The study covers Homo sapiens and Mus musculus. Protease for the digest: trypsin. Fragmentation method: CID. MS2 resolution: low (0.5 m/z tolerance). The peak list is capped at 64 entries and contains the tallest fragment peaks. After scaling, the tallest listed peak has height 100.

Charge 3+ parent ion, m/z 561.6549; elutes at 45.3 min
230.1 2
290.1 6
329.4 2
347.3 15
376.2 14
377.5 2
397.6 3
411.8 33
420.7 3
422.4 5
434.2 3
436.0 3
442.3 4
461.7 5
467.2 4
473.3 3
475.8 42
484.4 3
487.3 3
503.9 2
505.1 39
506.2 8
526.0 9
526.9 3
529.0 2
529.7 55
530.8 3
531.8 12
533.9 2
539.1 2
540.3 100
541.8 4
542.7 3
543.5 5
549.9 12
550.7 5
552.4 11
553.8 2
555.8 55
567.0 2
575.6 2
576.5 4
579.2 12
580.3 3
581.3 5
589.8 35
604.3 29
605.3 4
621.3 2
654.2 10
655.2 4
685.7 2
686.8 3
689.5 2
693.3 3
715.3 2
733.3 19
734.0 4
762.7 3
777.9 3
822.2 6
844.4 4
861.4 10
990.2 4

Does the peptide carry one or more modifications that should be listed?
Yes, as follows: a TMT 6/10/11-plex tag on the N-terminus and a TMT 6/10/11-plex tag on K10.

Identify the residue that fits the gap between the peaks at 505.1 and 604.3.
They sit 99.2 apart, and that matches valine (V) (residue mass 99.1).

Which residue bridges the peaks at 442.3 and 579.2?
Taking the difference yields 136.9, in agreement with histidine (H), residue mass 137.1.

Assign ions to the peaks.
y1 at 376.2, y2 at 505.1, y3 at 604.3, y4 at 733.3, y5 at 861.4, y8²⁺ at 621.3, b2 at 442.3, b3 at 579.2, b3²⁺ at 290.1, b4 at 693.3, b4²⁺ at 347.3, b5²⁺ at 411.8, b6²⁺ at 475.8, b7²⁺ at 540.3, b8²⁺ at 589.8, b9²⁺ at 654.2, y4-H2O at 715.3, b7-NH3²⁺ or b7-H2O²⁺ at 531.8, p-H2O³⁺ at 555.8, y2 13C at 506.2, b3 13C at 580.3, y3 13C at 605.3

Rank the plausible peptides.
#1 [TMT6plex]-VLHNEQEVEK[TMT6plex] [0.99]